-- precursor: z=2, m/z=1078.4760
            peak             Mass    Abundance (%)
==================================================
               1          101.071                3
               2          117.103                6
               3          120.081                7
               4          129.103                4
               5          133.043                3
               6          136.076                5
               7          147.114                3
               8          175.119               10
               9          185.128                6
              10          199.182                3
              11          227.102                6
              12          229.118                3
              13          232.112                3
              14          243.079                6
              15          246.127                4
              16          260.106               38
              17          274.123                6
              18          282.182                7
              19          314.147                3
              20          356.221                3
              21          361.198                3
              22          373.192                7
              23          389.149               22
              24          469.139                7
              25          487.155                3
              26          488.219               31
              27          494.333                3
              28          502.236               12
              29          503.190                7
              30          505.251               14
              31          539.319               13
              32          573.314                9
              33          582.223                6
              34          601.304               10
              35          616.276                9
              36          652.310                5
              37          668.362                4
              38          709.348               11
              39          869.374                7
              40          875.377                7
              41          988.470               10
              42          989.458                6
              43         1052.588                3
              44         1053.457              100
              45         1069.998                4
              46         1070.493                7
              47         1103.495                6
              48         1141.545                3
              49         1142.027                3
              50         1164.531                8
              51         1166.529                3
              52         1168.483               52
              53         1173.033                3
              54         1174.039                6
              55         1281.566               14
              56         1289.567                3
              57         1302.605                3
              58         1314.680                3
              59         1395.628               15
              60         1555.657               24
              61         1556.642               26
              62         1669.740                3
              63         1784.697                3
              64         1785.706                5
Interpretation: VC[Carbamidomethyl]LDIC[Carbamidomethyl]NIDPSC[Carbamidomethyl]GFGSWR
ID confidence: 99%
Mods: carbamidomethylation on C2, carbamidomethylation on C6 and carbamidomethylation on C12; Monoisotopic mass: 2154.9285 Da; Error: +4.1 ppm; Backbone bonds with an ion: 14 of 17; Organism: Homo sapiens; Measured neutral mass: 2154.937 Da; Residues whose order the peaks leave open: V1-C2, P10-S11, G15-S16
Identified fragments:
y1 175.119
y2 361.198
y4 505.251
y5 652.310
y6 709.348
y7 869.374
y9 1053.457
y10 1168.483
y11 1281.566
y12 1395.628
y13 1555.657
b2 260.106
b3 373.192
b4 488.219
b5 601.304
b7 875.377
b8 988.470
b9 1103.495
a2 232.112
int LD 229.118
int C[Carbamidomethyl]L-CO 246.127
int C[Carbamidomethyl]L 274.123
int C[Carbamidomethyl]LD 389.149
int C[Carbamidomethyl]LDI 502.236
int DIC[Carbamidomethyl]N 503.190
immonium F 120.081
immonium C(cam) 133.043

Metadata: Sample from Homo sapiens. Sample details: material: FFPE prostate tissue; extract: whole cell protein extract; method: super-SILAC spike-in, SAX fractionation, Q Exactive. The spectra were recorded with HCD fragmentation.